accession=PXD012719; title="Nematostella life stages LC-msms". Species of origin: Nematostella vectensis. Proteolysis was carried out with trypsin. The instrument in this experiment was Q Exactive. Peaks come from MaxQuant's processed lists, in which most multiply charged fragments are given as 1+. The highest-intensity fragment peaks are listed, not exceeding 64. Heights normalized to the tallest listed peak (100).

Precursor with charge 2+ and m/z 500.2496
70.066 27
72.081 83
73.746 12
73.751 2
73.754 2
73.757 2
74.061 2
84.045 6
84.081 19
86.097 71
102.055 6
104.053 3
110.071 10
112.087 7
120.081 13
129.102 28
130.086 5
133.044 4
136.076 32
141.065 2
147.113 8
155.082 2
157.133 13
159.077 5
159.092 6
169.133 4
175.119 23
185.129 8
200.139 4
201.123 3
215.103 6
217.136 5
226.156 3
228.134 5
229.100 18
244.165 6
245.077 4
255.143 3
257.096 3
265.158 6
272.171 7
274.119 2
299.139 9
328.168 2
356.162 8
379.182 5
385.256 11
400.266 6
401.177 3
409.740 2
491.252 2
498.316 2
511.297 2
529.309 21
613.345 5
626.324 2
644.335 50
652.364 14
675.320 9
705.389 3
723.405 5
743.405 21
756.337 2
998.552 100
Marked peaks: y1 at 147.113 | y2 at 244.165 | y3 at 400.266 | y4 at 529.309 | y4^2 at 265.158 | y5 at 644.335 | y6 at 743.405 | b2 at 257.096 | b3 at 356.162 | b6 at 756.337 | y1-H2O at 129.102 | y1-NH3 at 130.086 | y2-H2O at 226.156 | y4-H2O at 511.297 | y5-H2O at 626.324 | a2 at 229.100 | a3 at 328.168 | internal VD at 215.103 | internal DE at 245.077 | internal DER at 401.177 | imm(P) at 70.066 | imm(V) at 72.081 | imm(E-H2O) at 84.045 | imm(K-NH3) at 84.081 | imm(L/I) at 86.097 | imm(E) at 102.055 | imm(R-NH3) at 112.087
Rank 1: C(pyrocam)LVDERPK - more likely than not, 75%